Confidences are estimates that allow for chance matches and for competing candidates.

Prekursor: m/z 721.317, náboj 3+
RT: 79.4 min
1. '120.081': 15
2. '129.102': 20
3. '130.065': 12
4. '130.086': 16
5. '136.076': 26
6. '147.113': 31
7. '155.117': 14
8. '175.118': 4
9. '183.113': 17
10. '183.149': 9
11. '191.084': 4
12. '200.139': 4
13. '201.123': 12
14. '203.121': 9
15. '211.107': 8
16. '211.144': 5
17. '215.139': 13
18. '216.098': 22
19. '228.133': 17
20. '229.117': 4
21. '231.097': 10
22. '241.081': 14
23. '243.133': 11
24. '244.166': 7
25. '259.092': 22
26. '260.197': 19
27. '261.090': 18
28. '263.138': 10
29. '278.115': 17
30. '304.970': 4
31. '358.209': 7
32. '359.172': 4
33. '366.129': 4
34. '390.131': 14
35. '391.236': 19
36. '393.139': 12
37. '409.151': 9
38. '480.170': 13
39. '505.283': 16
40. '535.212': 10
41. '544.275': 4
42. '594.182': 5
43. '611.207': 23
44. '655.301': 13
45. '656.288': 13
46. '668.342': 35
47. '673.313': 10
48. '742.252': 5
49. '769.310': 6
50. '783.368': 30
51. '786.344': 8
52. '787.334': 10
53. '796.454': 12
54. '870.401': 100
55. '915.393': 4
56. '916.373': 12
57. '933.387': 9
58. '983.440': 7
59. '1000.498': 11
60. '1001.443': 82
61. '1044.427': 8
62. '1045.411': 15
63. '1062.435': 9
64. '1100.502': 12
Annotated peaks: 147.113 [y1 +K] | 260.197 [y2 +L] | 391.236 [y3 +M] | 505.283 [y4 +N] | 668.342 [y5 +Y] | 783.368 [y6 +D] | 870.401 [y7 +S] | 1001.443 [y8 +M] | 1100.502 [y9 +V] | 228.133 [b2 +LN] | 544.275 [b5 +TNT] | 673.313 [b6 +E] | 933.387 [b8 +ME] | 1062.435 [b9 +E] | 129.102 [y1-H2O] | 130.086 [y1-NH3] | 983.440 [y8-H2O] | 211.107 [b2-NH3] | 655.301 [b6-H2O] | 656.288 [b6-NH3] | 786.344 [b7-H2O] | 787.334 [b7-NH3] | 915.393 [b8-H2O] | 916.373 [b8-NH3] | 1044.427 [b9-H2O] | 1045.411 [b9-NH3] | 200.139 [a2] | 201.123 [EV-CO internal] | 216.098 [NT internal] | 229.117 [EV internal] | 231.097 [TE internal] | 241.081 [EE-H2O internal] | 259.092 [EE internal] | 261.090 [EM internal] | 278.115 [YN internal] | 359.172 [NML internal] | 366.129 [SDY internal] | 390.131 [EME internal] | 393.139 [DYN internal] | 409.151 [YNM internal] | 480.170 [SDYN internal] | 136.076 [immonium Y]
Call: LNTNTEMEEVMSDYNMLK
Match confidence: firm, 99%
Backbone bonds with an ion: 13 of 17
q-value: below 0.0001
Source protein: Intraflagellar transport protein 74 homolog (Ift74, Q8BKE9)
Residues: 160-177
Protein's organism: Mus musculus
Neutral mass: 2160.929 Da
Order not shown by the fragments: L1-N2, T3-T5, M7-E8

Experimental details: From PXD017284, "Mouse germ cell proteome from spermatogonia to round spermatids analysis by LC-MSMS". Derived from Mus musculus. Conditions of this sample: material: male germ cells; time: round spermatids; fraction: fraction 1. Proteolysis: trypsin. Instrument: Q Exactive HF; fragmentation: HCD.